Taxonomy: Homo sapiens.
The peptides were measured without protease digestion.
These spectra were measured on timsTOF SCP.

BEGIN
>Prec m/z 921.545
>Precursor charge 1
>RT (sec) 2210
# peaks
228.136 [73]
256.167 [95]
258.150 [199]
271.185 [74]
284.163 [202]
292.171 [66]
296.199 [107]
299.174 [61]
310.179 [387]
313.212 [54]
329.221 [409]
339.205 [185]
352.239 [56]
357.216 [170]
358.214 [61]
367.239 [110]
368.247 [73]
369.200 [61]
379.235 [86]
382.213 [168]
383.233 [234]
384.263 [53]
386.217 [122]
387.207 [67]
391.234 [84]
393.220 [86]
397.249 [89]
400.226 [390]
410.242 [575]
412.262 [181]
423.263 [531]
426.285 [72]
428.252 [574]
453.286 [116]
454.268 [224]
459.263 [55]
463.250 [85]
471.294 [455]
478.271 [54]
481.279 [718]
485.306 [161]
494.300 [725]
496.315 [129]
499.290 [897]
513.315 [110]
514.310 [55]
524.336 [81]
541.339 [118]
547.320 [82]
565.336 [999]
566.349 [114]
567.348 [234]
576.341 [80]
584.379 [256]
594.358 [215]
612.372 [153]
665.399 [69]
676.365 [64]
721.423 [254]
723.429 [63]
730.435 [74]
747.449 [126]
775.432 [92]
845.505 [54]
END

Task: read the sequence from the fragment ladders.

The precursor is at m/z 921.545, its charge is 1+, and its neutral mass is 920.538 Da.

y ions in order from the C-terminus, measured from water plus a proton (19.018):
y2 310.179: +291.161 = possibly K + Y
y3 423.263: +113.084 = L/I
y4 494.300: +71.037 = A
y5 565.336: +71.036 = A
y? 721.423: +156.087 = possibly R, or G + V
Taking the last y ion from MH+ leaves 200.12 = possibly L/I + S, or T + V

b series, reading in from the N-terminus, initial value a proton (1.007):
b? 258.150: +257.143 = possibly E + K, or R + T
b? 357.216: +99.066 = V
b? 428.252: +71.036 = A
b? 499.290: +71.038 = A
b? 612.372: +113.082 = L/I
b? 775.432: +163.060 = Y
Remainder from the last b ion to MH+ minus water: 128.10 = K

Given the precursor mass, the b ion at 258.150 and the y ion at 721.423 break bonds that are 57.02 apart: G

That gives {200.12}GVAALYK; these steps do not settle the rest. Read L as L or I.

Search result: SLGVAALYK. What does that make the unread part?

200.12 Da is SL, whose residues add up to 200.116.
Total: 920.533 Da calculated, 920.538 Da from the precursor.

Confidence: almost certain, 99%
Assigned peaks:
internal-GVA 228.136
internal-AAL 256.167
b3+ 258.150
y2-H2O+ 292.171
internal-GVAA 299.174
y2+ 310.179
a4+ 329.221
b4-H2O+ 339.205
b4+ 357.216
b4+ iso1 358.214
b5-H2O+ 410.242
y3+ 423.263
b5+ 428.252
a6+ 471.294
b6-H2O+ 481.279
y4+ 494.300
b6+ 499.290
y5+ 565.336
y5+ iso1 566.349
a7+ 584.379
b7-H2O+ 594.358
b7+ 612.372
y7+ 721.423
a8+ 747.449
b8+ 775.432